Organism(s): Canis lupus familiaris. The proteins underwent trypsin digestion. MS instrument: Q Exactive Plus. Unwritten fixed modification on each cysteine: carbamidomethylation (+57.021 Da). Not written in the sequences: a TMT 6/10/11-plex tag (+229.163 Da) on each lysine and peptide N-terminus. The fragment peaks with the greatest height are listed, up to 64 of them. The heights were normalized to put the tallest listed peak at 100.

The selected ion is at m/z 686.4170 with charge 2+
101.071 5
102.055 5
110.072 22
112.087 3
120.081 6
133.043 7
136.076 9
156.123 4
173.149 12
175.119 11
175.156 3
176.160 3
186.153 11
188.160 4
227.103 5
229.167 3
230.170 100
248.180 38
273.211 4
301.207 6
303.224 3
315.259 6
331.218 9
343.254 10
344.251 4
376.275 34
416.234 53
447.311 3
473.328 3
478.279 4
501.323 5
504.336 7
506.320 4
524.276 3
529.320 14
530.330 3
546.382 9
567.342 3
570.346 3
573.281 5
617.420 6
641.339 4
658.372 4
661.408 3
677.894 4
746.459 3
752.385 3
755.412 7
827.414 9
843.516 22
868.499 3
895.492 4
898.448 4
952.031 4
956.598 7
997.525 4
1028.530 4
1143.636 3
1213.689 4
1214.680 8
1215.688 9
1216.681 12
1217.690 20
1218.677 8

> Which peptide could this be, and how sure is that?
ADIPEIQK
Posterior probability: 0.99

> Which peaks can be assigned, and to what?
101.071 = imm. Q, 102.055 = imm. E, 230.170 = whole tag, 273.211 = a1, 301.207 = b1, 376.275 = y1, 416.234 = b2, 501.323 = a3, 504.336 = y2, 529.320 = b3, 617.420 = y3, 746.459 = y4, 755.412 = b5, 843.516 = y5, 868.499 = b6, 956.598 = y6

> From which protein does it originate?
Versican core protein (VCAN, A0A8P0NAS1), residues 455 to 462.